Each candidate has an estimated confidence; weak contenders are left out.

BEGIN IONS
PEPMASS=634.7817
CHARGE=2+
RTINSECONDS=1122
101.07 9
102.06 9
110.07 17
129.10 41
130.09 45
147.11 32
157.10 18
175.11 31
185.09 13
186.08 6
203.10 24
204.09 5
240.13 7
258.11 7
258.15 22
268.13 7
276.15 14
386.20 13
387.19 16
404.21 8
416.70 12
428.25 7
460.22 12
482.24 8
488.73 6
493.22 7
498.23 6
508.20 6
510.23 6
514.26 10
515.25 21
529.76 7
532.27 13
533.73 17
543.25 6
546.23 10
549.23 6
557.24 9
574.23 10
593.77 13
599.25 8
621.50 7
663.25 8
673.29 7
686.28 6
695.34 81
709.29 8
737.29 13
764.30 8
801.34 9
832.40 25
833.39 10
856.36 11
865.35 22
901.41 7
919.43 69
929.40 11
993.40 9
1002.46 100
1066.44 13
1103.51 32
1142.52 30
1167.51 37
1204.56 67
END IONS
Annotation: imm. Q (101.07), imm. E (102.06), imm. H (110.07), y1-H2O (129.10), y1-NH3 (130.09), y1 (147.11), a2 (175.11), b2-H2O (185.09), b2 (203.10), internal-QE (258.11), y2-H2O (258.15), y2 (276.15), y3-H2O (386.20), y3-NH3 (387.19), y3 (404.21), y6^2 (416.70), y7^2 (460.22), b5-CH4SO (510.23), y4-H2O (514.26), y4-NH3 (515.25), y4 (532.27), y8^2 (533.73), a5 (546.23), internal-YQQE (549.23), internal-HYQQ (557.24), b5 (574.23), b6-CH4SO (673.29), y5 (695.34), a6 (709.29), b6 (737.29), y6 (832.40), b7 (865.35), y7-H2O (901.41), y7 (919.43), b8 (993.40), y8-CH4SO (1002.46), y9-CH4SO (1103.51), y9 (1167.51)
Match: TTM[+15.9949]SHYQQEK
How sure: high
Calculated mass: 1267.5503 Da | Precursor error: -1.1 ppm | Protein match: Myomesin-1 (Myom1, Q62234) | Residues: 24-33 | Observed mass: 1267.549 Da | Residues the ladder does not order: none

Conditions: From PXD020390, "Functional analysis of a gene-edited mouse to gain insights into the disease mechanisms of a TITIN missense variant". In terms of species, the sample is from Mus musculus. The sample: material: heart. Proteins were proteolysed with trypsin. Which instrument? Q Exactive.